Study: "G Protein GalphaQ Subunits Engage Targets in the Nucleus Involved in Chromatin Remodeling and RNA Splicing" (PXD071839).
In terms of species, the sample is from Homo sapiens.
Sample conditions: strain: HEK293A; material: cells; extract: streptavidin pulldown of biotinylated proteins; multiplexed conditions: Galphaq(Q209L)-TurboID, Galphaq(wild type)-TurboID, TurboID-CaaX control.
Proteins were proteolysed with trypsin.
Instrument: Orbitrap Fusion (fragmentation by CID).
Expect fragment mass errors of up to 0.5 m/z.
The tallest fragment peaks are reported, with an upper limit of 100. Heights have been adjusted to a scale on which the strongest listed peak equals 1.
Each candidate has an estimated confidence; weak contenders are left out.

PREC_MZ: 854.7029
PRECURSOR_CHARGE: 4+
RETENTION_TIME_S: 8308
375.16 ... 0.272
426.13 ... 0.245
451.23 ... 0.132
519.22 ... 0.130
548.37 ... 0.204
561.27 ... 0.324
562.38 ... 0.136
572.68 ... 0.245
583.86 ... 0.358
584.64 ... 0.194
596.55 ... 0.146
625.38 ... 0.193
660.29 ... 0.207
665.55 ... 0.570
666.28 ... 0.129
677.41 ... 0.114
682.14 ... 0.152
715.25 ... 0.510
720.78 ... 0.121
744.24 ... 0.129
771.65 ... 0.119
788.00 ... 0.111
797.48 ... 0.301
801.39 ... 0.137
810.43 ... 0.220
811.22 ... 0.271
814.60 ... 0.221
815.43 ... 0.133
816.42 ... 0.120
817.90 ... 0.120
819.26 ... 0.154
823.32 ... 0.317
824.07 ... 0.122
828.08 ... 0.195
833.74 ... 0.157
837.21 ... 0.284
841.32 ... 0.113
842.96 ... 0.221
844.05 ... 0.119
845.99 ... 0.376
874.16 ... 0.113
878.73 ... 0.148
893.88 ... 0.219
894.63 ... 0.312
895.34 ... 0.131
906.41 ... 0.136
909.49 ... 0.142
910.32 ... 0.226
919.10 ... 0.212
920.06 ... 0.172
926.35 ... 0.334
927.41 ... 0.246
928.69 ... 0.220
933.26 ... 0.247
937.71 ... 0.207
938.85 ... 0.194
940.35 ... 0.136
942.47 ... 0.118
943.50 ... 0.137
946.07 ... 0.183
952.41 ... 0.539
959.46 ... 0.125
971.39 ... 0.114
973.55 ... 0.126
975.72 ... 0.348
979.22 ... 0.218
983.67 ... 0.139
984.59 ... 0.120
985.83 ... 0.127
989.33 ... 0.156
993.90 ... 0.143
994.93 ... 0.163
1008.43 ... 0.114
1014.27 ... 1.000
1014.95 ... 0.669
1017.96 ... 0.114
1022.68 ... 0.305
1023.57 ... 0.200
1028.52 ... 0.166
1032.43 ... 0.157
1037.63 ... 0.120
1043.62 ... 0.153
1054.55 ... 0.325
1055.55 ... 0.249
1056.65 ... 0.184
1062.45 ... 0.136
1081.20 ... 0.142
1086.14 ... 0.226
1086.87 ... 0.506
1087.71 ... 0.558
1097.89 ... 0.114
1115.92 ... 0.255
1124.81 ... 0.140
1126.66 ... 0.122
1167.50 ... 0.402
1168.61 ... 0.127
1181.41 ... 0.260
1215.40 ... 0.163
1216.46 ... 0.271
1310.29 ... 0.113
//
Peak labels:
375.16	y3
548.37	b4++
561.27	y5
562.38	y5 isotope
583.86	b5++
660.29	y6
665.55	b6++
715.25	b7++
720.78	y12++
771.65	y13++
797.48	y7
926.35	y8
927.41	y8 isotope
937.71	b12++
952.41	b20+++
1014.27	b22+++
1022.68	b14-H2O++
1043.62	y19++
1054.55	y9
1055.55	y9 isotope
1124.81	b15++ or y20++
1167.50	y10
1168.61	y10 isotope
1181.41	b16++
Best hit: [TMTpro]-NK[TMTpro]PFAYVSEAASTSWLQEHVADLSR picked at isotope +1
P(correct): 0.55
Other contenders: none found
Precursor neutral mass: 3414.782 Da (M+1 peak)